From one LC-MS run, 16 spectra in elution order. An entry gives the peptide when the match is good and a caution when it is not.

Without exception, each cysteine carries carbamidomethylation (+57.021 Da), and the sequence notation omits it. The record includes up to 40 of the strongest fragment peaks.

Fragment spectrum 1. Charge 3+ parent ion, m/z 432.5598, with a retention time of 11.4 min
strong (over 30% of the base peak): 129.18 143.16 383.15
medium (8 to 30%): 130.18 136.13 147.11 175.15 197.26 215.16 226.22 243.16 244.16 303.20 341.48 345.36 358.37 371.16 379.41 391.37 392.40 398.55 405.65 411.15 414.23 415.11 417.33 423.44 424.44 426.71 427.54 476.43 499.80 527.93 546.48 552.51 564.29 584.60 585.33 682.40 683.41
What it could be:
1. KLEENPKM[Oxidation]YK, probability 90%
Modifications: oxidation on M8; Molecular formula: C57H94N14O18S; Residues whose order the peaks leave open: E4-N5, K7-Y9
Peaks accounted for: y1-H2O (129.18), immonium Y (136.13), y1 (147.11), b3 (371.16), precursor-H2O(3+) (426.71), y8(2+) (527.93), y9(2+) (584.60), y4 (585.33), y5 (682.40)

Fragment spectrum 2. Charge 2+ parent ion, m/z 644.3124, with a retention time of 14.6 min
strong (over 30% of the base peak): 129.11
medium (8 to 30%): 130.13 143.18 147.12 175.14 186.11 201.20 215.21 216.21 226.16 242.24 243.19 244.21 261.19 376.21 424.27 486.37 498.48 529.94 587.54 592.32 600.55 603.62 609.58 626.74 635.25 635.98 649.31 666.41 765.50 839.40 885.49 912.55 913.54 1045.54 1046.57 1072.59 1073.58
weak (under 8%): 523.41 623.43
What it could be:
1. SKCFVNQYNK, probability 99%
Modifications: only the fixed ones; Molecular formula: C56H86N16O17S; Residues whose order the peaks leave open: S1-K2, N6-Q7
Peaks accounted for: y1-H2O (129.11), y1 (147.12), b2 (216.21), y2-H2O (243.19), y2 (261.19), b3 (376.21), y3 (424.27), b4 (523.41), precursor-H2O(2+) (635.25), y5 (666.41), y6 (765.50), y7 (912.55), y7 iso1 (913.54), y8 (1072.59), y8 iso1 (1073.58)

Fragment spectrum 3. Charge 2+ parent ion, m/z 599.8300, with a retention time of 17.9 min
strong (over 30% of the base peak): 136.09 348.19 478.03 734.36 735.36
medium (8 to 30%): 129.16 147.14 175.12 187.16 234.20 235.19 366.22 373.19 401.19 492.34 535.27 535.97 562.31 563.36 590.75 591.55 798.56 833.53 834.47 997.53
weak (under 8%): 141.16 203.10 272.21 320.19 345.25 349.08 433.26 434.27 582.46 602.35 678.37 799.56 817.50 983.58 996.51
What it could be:
1. EDRPVGSVIAR, probability 85%
Modifications: none; Molecular formula: C50H87N17O17; Residues whose order the peaks leave open: P4-V5, G6-A10
Peaks accounted for: y1 (175.12), a3 (373.19), b3 (401.19), y9(2+) (478.03), y10(2+) (535.27), precursor-H2O(2+) (590.75), y6 (602.35), y8 (798.56), y8 iso1 (799.56), a10 (996.51)

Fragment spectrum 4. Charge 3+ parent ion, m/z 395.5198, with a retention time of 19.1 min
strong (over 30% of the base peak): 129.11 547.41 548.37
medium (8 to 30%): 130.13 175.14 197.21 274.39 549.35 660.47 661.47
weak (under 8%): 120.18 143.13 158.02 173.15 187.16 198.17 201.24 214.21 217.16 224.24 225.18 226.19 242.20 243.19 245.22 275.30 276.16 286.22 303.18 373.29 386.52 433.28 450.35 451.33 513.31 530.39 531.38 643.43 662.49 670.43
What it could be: not identified

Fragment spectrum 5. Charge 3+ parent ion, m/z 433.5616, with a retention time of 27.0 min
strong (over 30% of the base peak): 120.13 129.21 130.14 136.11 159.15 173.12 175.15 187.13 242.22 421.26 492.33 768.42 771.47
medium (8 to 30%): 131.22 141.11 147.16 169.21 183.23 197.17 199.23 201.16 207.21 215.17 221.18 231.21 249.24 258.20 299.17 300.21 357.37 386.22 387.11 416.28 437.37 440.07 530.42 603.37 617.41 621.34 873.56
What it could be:
1. DGGPVDVENLKR, probability 60%
Peaks accounted for: b2 (173.12), y1 (175.15), a4 (299.17), y9(3+) (357.37), y3 (416.28), y7(2+) (437.37), y4 (530.42), y7 (873.56)

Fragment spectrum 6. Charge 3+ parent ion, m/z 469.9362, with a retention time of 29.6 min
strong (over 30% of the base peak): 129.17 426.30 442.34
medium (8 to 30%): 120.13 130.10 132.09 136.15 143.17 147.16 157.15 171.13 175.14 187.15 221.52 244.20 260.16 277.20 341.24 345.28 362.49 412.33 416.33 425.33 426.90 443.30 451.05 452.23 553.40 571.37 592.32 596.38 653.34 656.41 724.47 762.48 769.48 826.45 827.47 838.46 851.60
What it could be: unknown

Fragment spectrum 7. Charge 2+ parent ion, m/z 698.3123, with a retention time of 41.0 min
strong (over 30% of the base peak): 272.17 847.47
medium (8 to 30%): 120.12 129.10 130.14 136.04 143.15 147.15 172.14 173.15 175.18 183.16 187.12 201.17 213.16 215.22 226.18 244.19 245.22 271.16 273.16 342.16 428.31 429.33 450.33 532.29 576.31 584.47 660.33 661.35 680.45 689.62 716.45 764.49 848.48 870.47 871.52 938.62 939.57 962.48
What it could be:
1. VGNYDPFTDDPR, probability 85%
Modifications: none; Molecular formula: C61H86N16O22; Residues whose order the peaks leave open: V1-N3, P6-D10
Peaks accounted for: immonium F (120.12), a2 (129.10), immonium Y (136.04), y1 (175.18), b3 (271.16), y2 (272.17), b5-NH3 (532.29), precursor-H2O(2+) (689.62), y7 (847.47), y7 iso1 (848.48), y8 (962.48)

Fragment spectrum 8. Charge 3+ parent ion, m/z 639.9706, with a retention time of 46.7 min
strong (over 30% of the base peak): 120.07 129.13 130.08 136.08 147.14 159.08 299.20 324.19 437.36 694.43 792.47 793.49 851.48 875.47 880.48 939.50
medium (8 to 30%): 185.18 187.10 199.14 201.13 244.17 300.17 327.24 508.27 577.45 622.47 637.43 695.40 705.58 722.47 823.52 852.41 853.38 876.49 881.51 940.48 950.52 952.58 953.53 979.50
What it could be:
1. DAHLAEGWVM[Oxidation]SQESTLK, probability 99%
Modifications: oxidation on M10; Molecular formula: C82H128N22O29S; Residues whose order the peaks leave open: D1-A2, E13-L16
Peaks accounted for: y1-H2O (129.13), y1 (147.14), b2 (187.10), b3 (324.19), b4 (437.36), b5 (508.27), y5 (577.45), b6 (637.43), b7 (694.43), b7 iso1 (695.40), y6 (705.58), y7 (792.47), y7 iso1 (793.49), b8 (880.48), b8 iso1 (881.51), y8 (939.50), y8 iso1 (940.48), b9 (979.50)

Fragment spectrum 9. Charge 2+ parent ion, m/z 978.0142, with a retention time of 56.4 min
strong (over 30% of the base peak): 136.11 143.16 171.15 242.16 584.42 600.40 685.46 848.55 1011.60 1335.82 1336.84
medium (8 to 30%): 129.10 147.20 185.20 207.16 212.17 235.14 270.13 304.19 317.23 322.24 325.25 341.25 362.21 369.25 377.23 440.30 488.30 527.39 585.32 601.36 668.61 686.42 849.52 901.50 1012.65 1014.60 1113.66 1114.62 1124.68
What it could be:
1. IAVGSDADIVIWDPEAKR, probability 85%
Modifications: none; Molecular formula: C87H139N23O28; Residues whose order the peaks leave open: I1-A2, V3-G4, S5-I9, W12-D13, P14-R18
Peaks accounted for: b2 (185.20), b4 (341.25), y5 (600.40), y5 iso1 (601.36), y7 (901.50), y8 (1014.60), y9 (1113.66)

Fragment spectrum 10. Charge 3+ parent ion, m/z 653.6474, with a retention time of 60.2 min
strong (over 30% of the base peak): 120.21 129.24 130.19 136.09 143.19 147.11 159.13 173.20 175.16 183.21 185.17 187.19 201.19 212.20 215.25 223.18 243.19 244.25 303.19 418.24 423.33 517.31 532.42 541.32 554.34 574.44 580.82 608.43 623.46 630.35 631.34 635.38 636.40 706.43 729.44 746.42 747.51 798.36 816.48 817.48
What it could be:
1. DKCQVDPNSVSVLVDHF, probability 99%
Modifications: only the fixed ones; Molecular formula: C84H131N23O29S; Residues whose order the peaks leave open: D1-K2, C3-D6, P7-V10, H16-F17
Peaks accounted for: immonium F (120.21), b2 (244.25), y2 (303.19), y3 (418.24), y4 (517.31), y5 (630.35), y6 (729.44), b6 (746.42), b6 iso1 (747.51), y7 (816.48)

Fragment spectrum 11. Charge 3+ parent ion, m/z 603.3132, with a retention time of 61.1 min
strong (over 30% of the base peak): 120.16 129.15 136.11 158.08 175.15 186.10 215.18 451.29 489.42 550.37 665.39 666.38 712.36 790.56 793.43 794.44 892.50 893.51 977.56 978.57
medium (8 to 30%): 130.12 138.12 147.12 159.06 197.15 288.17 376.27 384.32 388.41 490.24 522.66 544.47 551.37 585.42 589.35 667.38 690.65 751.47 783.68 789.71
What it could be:
1. EIPGTWFPEDFKTLK, probability 90%
Modifications: none; Molecular formula: C87H126N18O24; Residues whose order the peaks leave open: E1-I2, P3-F7, P8-E9, D10-L14
Peaks accounted for: immonium F (120.16), y1-H2O (129.15), y1 (147.12), a2 (215.18), y6(2+) (376.27), y4 or y8(2+) (489.42), y13(3+) (522.66), y6 (751.47), y13(2+) (783.68), y8 (977.56), y8 iso1 (978.57)

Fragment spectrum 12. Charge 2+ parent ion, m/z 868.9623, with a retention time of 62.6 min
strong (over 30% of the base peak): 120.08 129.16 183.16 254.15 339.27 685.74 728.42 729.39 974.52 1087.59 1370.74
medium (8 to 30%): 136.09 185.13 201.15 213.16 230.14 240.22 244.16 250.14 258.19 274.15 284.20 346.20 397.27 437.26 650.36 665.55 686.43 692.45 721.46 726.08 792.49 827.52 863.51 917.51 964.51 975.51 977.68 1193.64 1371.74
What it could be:
1. VGPLPWLGPQTEDSIK, probability 90%
Modifications: none; Molecular formula: C80H125N19O24; Residues whose order the peaks leave open: V1-P3, P5-W6, G8-Q10, T11-K16
Peaks accounted for: a2 (129.16), b3 (254.15), a4 (339.27), b6 (650.36), y12(2+) (685.74), y6 (692.45), a8 (792.49), y8 or b9 (917.51), y9 (974.52), y9 iso1 (975.51), y10 (1087.59), y12 (1370.74), y12 iso1 (1371.74)

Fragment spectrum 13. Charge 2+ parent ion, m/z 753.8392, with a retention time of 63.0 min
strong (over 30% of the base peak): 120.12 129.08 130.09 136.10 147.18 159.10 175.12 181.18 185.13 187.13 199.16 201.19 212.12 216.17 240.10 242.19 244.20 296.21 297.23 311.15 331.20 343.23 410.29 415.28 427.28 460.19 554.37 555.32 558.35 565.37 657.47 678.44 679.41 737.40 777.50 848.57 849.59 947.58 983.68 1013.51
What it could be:
1. GWSYADCLPYFK, probability 85%
Modifications: only the fixed ones; Molecular formula: C72H95N15O19S; Residues whose order the peaks leave open: G1-W2, D6-L8, P9-F11
Peaks accounted for: immonium F (120.12), y1-H2O (129.08), immonium Y (136.10), y1 (147.18), immonium W (159.10), a2 (216.17), b2 (244.20), b3 (331.20), y4 (554.37), y4 iso1 (555.32), b5 (565.37), y8 (1013.51)

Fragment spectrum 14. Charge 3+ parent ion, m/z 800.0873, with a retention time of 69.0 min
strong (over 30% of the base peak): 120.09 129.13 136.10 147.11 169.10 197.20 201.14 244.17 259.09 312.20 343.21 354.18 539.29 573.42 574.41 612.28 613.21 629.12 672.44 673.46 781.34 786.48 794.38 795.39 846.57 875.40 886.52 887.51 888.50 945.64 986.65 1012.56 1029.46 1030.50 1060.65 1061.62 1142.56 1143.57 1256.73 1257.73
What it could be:
1. KCDVDLGSPGIPVDVSELVGTLK, probability 90%
Modifications: only the fixed ones; Molecular formula: C104H176N26O36S; Residues whose order the peaks leave open: K1-S8, P9-G10, P12-V13, S16-L22
Peaks accounted for: y1-H2O (129.13), y1 (147.11), y12(2+) (629.12), precursor-H2O(3+) (794.38), y8 (846.57), b8 (875.40), y9 (945.64), b10 (1029.46), b10 iso1 (1030.50), y10 (1060.65), y10 iso1 (1061.62), b11 (1142.56), b11 iso1 (1143.57), y12 (1256.73), y12 iso1 (1257.73)

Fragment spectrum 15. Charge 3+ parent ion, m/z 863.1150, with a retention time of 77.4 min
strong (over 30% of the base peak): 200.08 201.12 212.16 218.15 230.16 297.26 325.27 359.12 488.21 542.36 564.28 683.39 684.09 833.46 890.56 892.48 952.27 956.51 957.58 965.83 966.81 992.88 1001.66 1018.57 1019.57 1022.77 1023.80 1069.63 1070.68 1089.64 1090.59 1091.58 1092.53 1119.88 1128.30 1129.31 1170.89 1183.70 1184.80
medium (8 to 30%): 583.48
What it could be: unknown

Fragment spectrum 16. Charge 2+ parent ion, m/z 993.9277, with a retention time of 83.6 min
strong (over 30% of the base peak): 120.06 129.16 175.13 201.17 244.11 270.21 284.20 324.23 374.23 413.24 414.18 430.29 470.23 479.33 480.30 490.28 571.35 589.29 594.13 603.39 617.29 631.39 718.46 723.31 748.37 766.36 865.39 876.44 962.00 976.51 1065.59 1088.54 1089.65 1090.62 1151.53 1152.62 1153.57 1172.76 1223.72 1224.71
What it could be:
1. [Gln->pyro-Glu]-QEDGGFM[Oxidation]ASSLFDLWER, probability 99%
Modifications: cyclisation to pyroglutamate on the N-terminus and oxidation on M7; Molecular formula: C88H123N21O30S; Residues whose order the peaks leave open: Q1-G4, S10-L11, W15-E16
Peaks accounted for: immonium F (120.06), y1 (175.13), b4 (413.24), b5 (470.23), y3 (490.28), a6 (589.29), y4 (603.39), b6 (617.29), y5 (718.46), y6 (865.39), y8 (1065.59), y9 (1152.62), y9 iso1 (1153.57), y10 (1223.72)

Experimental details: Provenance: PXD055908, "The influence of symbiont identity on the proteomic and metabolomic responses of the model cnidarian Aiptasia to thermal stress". The sample was obtained from Exaiptasia diaphana. The study asks how the identity of the dinoflagellate symbiont (native Breviolum minutum versus non-native Symbiodinium microadriaticum or Durusdinium trenchii) shapes the host proteome and metabolome response of the anemone Aiptasia to heat stress. Inoculated anemones were kept at control temperature or ramped to 32 °C, with 5 replicate jars per symbiont and temperature, and the host fraction was analysed. Conditions of this sample: material: host tissue fraction (symbionts removed). Cleaved with trypsin. Instrument = Orbitrap Fusion Lumos; fragmentation = HCD. Fragment masses are of low resolution, good to about 0.5 m/z.